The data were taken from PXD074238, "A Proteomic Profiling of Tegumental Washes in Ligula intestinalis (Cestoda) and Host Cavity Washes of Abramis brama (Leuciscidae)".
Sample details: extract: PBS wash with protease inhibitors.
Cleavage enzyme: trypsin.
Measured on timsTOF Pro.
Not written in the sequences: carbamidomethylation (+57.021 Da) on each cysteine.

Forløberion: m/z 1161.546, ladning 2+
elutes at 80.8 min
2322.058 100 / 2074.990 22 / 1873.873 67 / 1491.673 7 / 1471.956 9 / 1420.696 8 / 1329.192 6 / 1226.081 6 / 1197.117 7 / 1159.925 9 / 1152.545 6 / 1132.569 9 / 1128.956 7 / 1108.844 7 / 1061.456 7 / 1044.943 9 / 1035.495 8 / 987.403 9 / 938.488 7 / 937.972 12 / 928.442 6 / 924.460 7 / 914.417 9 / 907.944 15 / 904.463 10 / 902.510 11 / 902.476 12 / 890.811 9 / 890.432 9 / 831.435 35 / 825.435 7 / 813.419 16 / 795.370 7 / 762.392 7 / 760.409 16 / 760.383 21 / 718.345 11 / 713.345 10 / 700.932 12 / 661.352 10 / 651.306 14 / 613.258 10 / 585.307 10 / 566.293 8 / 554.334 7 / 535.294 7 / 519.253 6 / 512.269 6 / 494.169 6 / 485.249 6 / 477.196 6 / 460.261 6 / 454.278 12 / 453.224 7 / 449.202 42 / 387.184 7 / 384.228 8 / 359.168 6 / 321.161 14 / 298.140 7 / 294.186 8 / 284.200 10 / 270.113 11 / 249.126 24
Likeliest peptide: TFAEPLTAAMVEFYTMSQER (prob. 90%)
Mods: none; Matched intensity: 35%; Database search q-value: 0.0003; Neutral mass: 2321.077 Da; Residues the ladder does not order: T1-F2, A3-E4, P5-T7, M10-V11, Y14-M16, S17-R20
Fragment annotation: 1873.87 = y16 | 449.20 = b4 | 831.44 = b8 | 249.13 = b2 | 760.38 = b7 | 813.42 = b8-H2O | 902.48 = b9 | 585.31 = int(PLTAAM) | 914.42 = y7 | 1132.57 = b11 | 298.14 = int(AEP) | 1061.46 = y8 | 1491.67 = y12 | 1152.55 = precursor-H2O 2+ | 519.25 = y4 | 928.44 = y16-H2O 2+